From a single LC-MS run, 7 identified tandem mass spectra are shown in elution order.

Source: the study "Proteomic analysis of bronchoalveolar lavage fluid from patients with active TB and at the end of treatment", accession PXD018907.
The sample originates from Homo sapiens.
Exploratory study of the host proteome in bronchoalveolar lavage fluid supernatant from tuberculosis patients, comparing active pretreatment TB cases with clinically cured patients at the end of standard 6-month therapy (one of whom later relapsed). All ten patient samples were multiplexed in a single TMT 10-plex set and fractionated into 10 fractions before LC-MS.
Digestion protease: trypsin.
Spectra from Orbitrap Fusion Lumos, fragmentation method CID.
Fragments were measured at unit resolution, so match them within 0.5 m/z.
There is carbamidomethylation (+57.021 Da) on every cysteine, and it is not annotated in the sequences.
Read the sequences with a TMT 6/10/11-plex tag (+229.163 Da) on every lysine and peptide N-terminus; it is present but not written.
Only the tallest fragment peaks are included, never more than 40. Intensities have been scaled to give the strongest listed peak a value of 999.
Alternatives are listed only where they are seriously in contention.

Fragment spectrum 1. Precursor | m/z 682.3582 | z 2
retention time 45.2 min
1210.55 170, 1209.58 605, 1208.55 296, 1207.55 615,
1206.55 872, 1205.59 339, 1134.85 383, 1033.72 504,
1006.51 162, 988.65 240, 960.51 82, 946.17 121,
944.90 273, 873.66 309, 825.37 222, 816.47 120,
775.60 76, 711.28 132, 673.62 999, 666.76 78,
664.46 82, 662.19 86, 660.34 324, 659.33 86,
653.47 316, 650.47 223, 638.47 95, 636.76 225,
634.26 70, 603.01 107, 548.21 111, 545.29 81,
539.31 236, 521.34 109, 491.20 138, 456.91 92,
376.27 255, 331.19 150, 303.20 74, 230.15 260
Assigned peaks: 673.62 parent-H2O++ | 1033.72 y_6 | 653.47 y_3 | 873.66 y_5 | 376.27 y_1 | 539.31 y_2 | 825.37 b_5 | 331.19 b_1 | 491.20 b_2 | 711.28 b_4 | 816.47 y_4 | 548.21 b_3 | 521.34 y_2-H2O | 303.20 a_1
Match: TCGYNYK
Confidence: high
Organism: Homo sapiens

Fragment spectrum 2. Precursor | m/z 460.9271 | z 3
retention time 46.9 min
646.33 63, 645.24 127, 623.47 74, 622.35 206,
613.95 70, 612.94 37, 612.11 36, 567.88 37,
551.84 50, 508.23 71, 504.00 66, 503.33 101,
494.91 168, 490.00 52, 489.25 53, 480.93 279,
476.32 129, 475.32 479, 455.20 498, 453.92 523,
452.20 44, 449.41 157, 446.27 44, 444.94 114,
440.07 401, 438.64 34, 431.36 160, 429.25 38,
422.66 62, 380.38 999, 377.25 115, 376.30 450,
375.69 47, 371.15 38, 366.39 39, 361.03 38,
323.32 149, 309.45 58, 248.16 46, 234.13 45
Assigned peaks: 380.38 b_4++ | 453.92 b_5++ | 455.20 parent-H2O+++ | 475.32 y_2 | 376.30 y_1 | 622.35 y_3 | 494.91 y_6++ | 323.32 b_3++ | 476.32 y_2 M+1 | 645.24 b_3 | 377.25 y_1 M+1 | 444.94 b_5-H2O++ | 503.33 b_6++ | 623.47 y_3 M+1 | 508.23 b_2 | 646.33 b_3 M+1
Match: YDHNFVK
Confidence: high
Organism: Homo sapiens

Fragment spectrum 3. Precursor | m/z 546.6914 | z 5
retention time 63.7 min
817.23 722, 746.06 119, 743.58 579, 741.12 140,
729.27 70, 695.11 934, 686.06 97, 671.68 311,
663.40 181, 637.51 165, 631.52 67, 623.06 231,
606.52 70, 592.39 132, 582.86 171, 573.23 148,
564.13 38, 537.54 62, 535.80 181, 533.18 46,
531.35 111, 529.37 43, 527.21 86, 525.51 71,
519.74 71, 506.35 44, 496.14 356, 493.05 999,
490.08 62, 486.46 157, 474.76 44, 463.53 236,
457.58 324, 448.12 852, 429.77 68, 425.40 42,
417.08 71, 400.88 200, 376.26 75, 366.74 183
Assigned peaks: 493.05 y_7++ | 695.11 b_11++ | 448.12 y_10+++ | 817.23 b_13++ | 743.58 b_12++ | 457.58 y_6++ | 671.68 y_10++ | 463.53 y_2 | 623.06 y_9++ | 400.88 y_5++ | 663.40 y_4 | 637.51 b_10++ | 486.46 y_11+++ | 592.39 y_3 | 686.06 b_11-H2O++ | 376.26 y_1 | 729.27 y_11++ | 537.54 b_8++
Match: AHFSISNSAEDPFIAIHAESK
Confidence: high

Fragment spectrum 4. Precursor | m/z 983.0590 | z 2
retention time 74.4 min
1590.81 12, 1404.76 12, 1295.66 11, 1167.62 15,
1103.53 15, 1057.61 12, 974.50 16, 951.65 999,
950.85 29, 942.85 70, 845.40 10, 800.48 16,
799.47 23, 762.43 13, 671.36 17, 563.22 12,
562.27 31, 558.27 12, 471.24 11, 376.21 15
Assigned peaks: 562.27 y_3 | 799.47 b_6 | 671.36 b_5 | 376.21 y_1 | 762.43 y_5 | 558.27 b_4 | 563.22 y_3 M+1 | 1590.81 y_13-NH3 | 471.24 b_3
Match: GALSLQGSIM[+15.9949]TVGEK
Confidence: fairly high

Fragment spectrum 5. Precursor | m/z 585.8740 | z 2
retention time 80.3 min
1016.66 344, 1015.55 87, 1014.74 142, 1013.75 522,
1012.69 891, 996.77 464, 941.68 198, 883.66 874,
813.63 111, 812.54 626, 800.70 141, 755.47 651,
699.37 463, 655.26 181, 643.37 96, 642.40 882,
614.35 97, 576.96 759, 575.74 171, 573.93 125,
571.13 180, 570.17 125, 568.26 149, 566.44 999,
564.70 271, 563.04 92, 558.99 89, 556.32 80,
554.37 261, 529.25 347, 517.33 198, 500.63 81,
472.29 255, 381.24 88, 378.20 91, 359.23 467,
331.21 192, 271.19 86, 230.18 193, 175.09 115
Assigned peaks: 642.40 y_5 | 883.66 b_6 | 576.96 parent-H2O++ | 755.47 b_5 | 812.54 y_7 | 359.23 b_1 | 996.77 b_7 | 699.37 y_6 | 529.25 y_4 or b_3 | 472.29 b_2 | 331.21 a_1 | 175.09 y_1 | 813.63 y_7 M+1 | 643.37 y_5 M+1 | 271.19 y_2-NH3
Match: ELGLLQLR
Confidence: high
Organism: Homo sapiens

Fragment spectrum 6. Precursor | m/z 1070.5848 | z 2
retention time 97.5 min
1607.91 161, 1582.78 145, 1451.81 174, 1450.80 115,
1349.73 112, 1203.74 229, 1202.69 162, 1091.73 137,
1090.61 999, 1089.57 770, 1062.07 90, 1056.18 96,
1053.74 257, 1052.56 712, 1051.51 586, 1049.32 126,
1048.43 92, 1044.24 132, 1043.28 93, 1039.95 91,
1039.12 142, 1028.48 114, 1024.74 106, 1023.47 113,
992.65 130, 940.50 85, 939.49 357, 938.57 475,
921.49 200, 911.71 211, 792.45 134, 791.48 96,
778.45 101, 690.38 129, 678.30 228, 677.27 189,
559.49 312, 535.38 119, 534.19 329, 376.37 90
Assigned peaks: 1089.57 y_8 | 1051.51 b_7 | 938.57 b_6 | 939.49 b_6 M+1 | 534.19 y_3 | 559.49 b_3 | 1202.69 y_9 | 992.65 y_7 | 690.38 b_4 | 535.38 y_3 M+1 | 1450.80 y_11 | 1349.73 y_10 | 778.45 y_5 | 791.48 b_5 | 376.37 y_1
Match: SLEMTFIPTIEDTGK
Confidence: high
Organism: Homo sapiens

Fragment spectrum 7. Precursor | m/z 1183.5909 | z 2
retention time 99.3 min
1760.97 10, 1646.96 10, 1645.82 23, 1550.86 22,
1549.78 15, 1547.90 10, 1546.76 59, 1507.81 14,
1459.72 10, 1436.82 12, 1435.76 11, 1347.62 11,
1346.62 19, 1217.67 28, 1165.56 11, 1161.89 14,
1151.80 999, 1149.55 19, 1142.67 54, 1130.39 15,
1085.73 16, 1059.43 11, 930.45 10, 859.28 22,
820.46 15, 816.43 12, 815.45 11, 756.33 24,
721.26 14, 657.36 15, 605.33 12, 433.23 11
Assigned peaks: 1546.76 y_14 | 1217.67 y_11 | 1645.82 y_15 | 859.28 y_7 | 1547.90 y_14 M+1 | 1646.96 y_15 M+1
Match: M[+15.9949]GSSLVSIESAAESSFLSYR
Confidence: fairly high
Organism: Homo sapiens